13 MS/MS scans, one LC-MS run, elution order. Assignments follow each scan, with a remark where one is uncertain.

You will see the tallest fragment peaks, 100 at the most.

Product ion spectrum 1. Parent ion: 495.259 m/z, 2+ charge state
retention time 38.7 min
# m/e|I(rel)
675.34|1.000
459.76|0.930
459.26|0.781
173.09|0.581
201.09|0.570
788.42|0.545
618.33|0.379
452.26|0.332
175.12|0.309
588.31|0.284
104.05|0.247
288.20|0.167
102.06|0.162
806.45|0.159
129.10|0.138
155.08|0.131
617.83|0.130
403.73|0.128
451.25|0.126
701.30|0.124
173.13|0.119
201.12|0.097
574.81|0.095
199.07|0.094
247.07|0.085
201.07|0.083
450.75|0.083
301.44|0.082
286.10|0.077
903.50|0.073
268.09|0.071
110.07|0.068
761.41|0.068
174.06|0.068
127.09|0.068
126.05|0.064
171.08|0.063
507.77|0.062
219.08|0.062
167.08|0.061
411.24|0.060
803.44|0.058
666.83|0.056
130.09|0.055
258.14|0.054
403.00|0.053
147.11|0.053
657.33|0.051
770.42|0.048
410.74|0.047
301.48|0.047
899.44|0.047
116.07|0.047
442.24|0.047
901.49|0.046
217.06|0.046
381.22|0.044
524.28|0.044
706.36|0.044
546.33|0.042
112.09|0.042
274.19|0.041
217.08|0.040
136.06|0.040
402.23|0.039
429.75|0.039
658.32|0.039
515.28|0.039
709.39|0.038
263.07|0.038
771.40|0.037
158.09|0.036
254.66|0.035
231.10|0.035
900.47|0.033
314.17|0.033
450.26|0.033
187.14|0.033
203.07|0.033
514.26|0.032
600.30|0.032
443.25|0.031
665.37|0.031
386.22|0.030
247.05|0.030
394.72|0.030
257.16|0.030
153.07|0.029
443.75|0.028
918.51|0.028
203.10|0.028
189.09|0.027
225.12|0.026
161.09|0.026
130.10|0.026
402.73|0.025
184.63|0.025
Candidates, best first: {"AELSEGQVR at M+1": 0.90}
Order not fixed by the main ion series: A1-E2, G6-Q7
Assigned peaks: 675.34 [y_6]; 459.26 [y_4]; 173.09 [a_2]; 201.09 [b_2]; 788.42 [y_7]; 175.12 [y_1]; 588.31 [y_5]; 102.06 [immonium E]; 173.13 [internal LS-CO]; 201.12 [internal LS]; 199.07 [internal SE-H2O]; 657.33 [y_6-H2O]; 770.42 [y_7-H2O]; 442.24 [y_4-NH3]; 112.09 [immonium R-NH3]; 274.19 [y_2]; 217.08 [internal SE]; 771.40 [y_7-NH3]; 158.09 [y_1-NH3]; 314.17 [b_3]; 257.16 [y_2-NH3]; 189.09 [internal SE-CO]

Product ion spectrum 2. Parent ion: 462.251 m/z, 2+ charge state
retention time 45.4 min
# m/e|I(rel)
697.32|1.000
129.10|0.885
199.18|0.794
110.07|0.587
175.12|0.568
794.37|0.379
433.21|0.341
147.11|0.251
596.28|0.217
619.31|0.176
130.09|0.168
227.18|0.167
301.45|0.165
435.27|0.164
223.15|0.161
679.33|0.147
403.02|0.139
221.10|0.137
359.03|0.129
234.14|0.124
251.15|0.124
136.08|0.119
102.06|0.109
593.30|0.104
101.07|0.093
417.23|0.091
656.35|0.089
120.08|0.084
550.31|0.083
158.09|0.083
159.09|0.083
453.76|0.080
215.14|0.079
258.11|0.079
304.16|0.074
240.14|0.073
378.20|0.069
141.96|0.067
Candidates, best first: {"LITYGSNR": 0.75}
Assigned peaks: 697.32 [y_6]; 199.18 [a_2]; 175.12 [y_1]; 433.21 [y_4]; 596.28 [y_5]; 227.18 [b_2]; 136.08 [immonium Y]; 158.09 [y_1-NH3]; 378.20 [internal ITY]

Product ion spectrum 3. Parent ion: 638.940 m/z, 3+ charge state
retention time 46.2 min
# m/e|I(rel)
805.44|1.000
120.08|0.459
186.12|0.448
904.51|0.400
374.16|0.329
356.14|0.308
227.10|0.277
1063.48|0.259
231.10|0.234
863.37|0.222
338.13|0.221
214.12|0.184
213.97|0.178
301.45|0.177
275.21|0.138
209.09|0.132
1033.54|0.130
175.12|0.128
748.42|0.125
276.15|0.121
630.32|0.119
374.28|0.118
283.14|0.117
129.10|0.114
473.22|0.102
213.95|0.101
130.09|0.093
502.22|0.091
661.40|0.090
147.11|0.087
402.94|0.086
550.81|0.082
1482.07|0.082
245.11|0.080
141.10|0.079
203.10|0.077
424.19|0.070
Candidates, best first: unknown

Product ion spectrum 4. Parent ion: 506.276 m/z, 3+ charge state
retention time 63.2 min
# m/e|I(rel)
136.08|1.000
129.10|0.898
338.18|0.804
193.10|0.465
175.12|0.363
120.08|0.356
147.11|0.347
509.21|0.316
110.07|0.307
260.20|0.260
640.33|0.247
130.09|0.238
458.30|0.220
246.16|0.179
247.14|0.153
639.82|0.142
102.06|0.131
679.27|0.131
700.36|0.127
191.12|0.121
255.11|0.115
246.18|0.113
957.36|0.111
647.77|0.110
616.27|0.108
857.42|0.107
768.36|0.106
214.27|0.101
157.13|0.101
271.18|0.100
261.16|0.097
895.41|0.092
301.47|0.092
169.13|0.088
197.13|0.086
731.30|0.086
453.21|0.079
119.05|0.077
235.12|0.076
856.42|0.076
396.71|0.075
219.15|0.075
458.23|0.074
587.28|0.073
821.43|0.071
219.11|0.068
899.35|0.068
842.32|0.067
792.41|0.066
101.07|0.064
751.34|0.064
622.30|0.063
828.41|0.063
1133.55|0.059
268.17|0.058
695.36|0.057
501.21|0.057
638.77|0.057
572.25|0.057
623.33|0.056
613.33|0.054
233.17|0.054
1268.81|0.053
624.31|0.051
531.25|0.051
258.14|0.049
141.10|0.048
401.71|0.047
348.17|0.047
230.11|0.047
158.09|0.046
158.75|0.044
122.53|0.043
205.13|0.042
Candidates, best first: {"KYPVAHFTDPTLK": 0.70}
Assigned peaks: 136.08 [immonium Y]; 129.10 [y_1-H2O]; 120.08 [immonium F]; 147.11 [y_1]; 110.07 [immonium H]; 260.20 [y_2]; 130.09 [y_1-NH3]; 458.30 [y_4]; 821.43 [y_7]; 268.17 [internal PVA]; 501.21 [internal HFTD]; 613.33 [y_11++]
Likely co-fragmented peptide: ALQLEPDAR/2 at m/z 506.78, with 175.12 [y_1]; 246.16 [y_2]; 458.23 [y_4]; 587.28 [y_5]; 700.36 [y_6]; 828.41 [y_7]

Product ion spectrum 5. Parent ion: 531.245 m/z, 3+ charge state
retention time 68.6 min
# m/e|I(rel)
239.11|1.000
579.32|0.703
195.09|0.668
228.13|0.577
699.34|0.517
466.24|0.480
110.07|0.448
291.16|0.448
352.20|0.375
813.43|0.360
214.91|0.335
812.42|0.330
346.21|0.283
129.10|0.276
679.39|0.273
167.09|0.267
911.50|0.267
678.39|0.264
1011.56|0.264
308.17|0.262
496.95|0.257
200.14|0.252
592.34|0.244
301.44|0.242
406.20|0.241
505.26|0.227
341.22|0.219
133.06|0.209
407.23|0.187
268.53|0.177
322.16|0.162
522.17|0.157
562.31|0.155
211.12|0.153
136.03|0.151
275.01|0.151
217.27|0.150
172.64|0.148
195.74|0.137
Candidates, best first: no confident match

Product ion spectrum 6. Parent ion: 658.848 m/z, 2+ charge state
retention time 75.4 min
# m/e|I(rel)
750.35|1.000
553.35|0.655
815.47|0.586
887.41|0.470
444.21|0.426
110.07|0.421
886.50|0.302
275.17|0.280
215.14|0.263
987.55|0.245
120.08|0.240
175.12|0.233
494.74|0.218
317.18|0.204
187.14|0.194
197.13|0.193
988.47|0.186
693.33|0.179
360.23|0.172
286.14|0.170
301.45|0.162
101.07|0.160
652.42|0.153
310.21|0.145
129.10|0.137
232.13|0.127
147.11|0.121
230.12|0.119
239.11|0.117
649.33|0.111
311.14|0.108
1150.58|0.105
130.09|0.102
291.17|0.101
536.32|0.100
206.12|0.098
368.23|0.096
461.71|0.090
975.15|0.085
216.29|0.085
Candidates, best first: {"SNQTAYVPAPLR": 0.90}
Order not fixed by the main ion series: S1-Q3, P8-L11
Assigned peaks: 553.35 [y_5]; 815.47 [y_7]; 886.50 [y_8]; 987.55 [y_9]; 175.12 [y_1]; 101.07 [immonium Q]; 652.42 [y_6]; 536.32 [y_5-NH3]; 368.23 [y_3-NH3]

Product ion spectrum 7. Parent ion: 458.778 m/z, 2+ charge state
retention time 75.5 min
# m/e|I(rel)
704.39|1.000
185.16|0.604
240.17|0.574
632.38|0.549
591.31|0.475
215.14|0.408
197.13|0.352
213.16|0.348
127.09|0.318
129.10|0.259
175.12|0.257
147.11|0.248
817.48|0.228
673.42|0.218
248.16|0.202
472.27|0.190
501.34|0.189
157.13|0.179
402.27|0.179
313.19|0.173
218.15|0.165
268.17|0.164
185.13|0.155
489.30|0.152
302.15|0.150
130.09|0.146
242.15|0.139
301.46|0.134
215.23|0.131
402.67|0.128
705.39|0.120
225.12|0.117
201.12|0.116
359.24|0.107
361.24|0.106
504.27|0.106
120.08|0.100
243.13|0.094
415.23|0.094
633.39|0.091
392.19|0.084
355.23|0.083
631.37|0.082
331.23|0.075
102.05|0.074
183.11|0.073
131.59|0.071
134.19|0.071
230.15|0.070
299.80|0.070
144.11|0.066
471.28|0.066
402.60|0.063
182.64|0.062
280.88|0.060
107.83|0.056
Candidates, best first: {"VLAGSSALAK": 0.90}
Order not fixed by the main ion series: A3-S5
Assigned peaks: 704.39 [y_8]; 185.16 [a_2]; 213.16 [b_2]; 129.10 [y_1-H2O]; 147.11 [y_1]; 817.48 [y_9]; 472.27 [y_5-NH3]; 402.27 [y_4]; 218.15 [y_2]; 489.30 [y_5]; 130.09 [y_1-NH3]; 242.15 [internal LAG]; 201.12 [y_2-NH3]; 331.23 [y_3]

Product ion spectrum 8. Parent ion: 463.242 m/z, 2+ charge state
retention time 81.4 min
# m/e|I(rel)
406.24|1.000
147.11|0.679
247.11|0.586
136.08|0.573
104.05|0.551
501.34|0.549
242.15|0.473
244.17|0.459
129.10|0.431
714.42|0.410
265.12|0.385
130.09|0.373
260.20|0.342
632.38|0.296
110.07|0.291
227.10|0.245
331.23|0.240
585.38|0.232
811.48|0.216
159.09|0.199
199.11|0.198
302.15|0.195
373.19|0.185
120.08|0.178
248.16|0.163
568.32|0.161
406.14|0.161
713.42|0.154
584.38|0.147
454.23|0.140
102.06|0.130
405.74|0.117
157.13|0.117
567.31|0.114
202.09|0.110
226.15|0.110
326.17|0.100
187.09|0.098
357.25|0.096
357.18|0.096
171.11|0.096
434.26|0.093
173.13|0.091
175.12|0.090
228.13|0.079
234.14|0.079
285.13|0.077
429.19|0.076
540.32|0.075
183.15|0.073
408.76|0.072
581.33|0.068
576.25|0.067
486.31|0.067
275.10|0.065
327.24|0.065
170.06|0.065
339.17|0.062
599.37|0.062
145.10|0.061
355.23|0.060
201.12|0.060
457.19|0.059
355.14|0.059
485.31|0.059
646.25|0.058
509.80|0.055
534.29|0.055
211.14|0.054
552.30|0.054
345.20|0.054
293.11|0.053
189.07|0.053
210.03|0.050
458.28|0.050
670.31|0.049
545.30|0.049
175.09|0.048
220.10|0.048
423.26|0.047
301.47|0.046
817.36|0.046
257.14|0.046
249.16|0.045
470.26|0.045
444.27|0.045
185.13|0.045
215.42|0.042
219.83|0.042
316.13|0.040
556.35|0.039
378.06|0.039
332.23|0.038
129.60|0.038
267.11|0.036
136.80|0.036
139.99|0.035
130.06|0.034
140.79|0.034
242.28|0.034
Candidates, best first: no confident match

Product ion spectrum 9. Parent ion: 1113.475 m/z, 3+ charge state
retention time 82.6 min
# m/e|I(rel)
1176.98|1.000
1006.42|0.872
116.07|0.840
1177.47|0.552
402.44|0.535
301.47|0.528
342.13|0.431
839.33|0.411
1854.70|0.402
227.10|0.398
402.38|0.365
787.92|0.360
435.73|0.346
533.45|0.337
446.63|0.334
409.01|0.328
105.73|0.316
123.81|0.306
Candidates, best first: no peptide assigned

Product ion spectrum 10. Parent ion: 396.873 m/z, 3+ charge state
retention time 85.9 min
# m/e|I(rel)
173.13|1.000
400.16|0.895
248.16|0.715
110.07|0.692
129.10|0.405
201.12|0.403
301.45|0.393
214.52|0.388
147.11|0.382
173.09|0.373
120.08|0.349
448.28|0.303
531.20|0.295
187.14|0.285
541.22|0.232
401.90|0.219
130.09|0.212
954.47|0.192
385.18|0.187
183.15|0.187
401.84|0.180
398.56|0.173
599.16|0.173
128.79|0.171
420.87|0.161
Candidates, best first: {"DFHMPITVTK": 0.90}
Order not fixed by the main ion series: D1-H3, P5-I6, T7-V8
Assigned peaks: 173.13 [internal TV-CO]; 400.16 [b_3]; 248.16 [y_2]; 110.07 [immonium H]; 129.10 [y_1-H2O]; 201.12 [internal TV]; 147.11 [y_1]; 120.08 [immonium F]; 448.28 [y_4]; 531.20 [b_4]; 130.09 [y_1-NH3]

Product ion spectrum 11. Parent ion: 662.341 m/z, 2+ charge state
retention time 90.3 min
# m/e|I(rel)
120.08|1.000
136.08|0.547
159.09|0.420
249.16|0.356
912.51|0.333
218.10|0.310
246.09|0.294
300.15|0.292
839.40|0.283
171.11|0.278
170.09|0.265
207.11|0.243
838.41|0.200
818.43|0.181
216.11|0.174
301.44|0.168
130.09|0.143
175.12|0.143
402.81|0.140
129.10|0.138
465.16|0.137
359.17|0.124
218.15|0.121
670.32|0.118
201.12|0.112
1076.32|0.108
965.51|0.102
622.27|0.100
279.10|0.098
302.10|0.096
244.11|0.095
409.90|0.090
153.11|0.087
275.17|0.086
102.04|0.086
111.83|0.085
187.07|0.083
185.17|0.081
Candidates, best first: {"NMLFSGTNIAAGK": 0.75}
Assigned peaks: 120.08 [immonium F]; 218.10 [a_2]; 246.09 [b_2]; 818.43 [y_9]; 130.09 [y_1-NH3]; 129.10 [y_1-H2O]; 359.17 [b_3]; 965.51 [y_10]; 275.17 [y_3]

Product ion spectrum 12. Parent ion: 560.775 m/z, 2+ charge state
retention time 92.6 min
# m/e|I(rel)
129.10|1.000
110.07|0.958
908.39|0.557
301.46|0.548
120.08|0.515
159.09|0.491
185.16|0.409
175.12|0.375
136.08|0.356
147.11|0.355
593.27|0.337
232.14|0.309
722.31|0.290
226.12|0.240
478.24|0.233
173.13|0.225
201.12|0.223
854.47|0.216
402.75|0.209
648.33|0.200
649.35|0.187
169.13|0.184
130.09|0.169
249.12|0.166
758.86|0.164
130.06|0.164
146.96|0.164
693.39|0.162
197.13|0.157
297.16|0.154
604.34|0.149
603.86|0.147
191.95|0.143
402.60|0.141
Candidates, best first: {"LVWEDAMTR": 0.95}
Order not fixed by the main ion series: L1-V2, A6-T8
Assigned peaks: 908.39 [y_7]; 159.09 [immonium W]; 185.16 [a_2]; 175.12 [y_1]; 593.27 [y_5]; 722.31 [y_6]; 478.24 [y_4]

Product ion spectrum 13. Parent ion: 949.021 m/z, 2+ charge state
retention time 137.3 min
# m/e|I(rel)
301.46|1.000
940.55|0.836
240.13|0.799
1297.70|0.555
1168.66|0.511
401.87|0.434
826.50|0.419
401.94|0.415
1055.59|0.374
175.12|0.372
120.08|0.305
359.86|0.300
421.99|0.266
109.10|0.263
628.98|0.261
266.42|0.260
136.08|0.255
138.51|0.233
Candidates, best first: {"GSIISAAELDNPQSILLR": 0.90}
Order not fixed by the main ion series: G1-A7, P12-L17
Assigned peaks: 940.55 [y_8]; 240.13 [b_3-H2O]; 1297.70 [y_11]; 1168.66 [y_10]; 826.50 [y_7]; 1055.59 [y_9]; 175.12 [y_1]

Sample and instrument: This sample is of Sus scrofa domesticus origin. Cleaved with trypsin. How were the spectra acquired? On Q Exactive HF, using HCD.